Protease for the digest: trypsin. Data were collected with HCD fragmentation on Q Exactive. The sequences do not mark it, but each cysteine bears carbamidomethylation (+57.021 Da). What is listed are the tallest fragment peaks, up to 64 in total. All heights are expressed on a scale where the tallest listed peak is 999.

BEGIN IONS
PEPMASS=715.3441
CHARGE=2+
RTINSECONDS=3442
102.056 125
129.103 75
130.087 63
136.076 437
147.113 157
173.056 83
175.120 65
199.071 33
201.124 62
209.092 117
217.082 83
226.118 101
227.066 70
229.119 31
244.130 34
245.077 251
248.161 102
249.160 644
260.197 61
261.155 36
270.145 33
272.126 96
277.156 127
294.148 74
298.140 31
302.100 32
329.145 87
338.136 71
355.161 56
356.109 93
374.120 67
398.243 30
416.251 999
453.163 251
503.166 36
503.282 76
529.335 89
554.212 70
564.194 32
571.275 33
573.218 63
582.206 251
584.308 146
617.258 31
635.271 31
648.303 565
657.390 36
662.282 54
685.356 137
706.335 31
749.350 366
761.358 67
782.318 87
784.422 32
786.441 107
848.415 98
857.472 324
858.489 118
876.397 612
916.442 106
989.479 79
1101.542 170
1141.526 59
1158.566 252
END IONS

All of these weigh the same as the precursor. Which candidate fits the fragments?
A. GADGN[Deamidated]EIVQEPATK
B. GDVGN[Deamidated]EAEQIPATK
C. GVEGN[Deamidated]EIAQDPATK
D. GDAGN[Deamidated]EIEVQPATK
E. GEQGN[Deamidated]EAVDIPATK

B, sequence GDVGN[Deamidated]EAEQIPATK.

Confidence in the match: 0.95
Assigned peaks: imm(E) (102.06) | y1-H2O (129.10) | y1-NH3 (130.09) | y1 (147.11) | b2 (173.06) | a3 (244.13) | y2 (248.16) | internal PAT (270.15) | b3 (272.13) | internal GN[Deamidated]E (302.10) | b4 (329.15) | y4-H2O (398.24) | y4 (416.25) | y5 (529.34) | y11-NH3²⁺ (571.28) | b6 (573.22) | y6 (657.39) | parent-H2O²⁺ (706.34) | y7 (786.44) | y8 (857.47) | y10 (1101.54) | y11-NH3 (1141.53) | y11 (1158.57)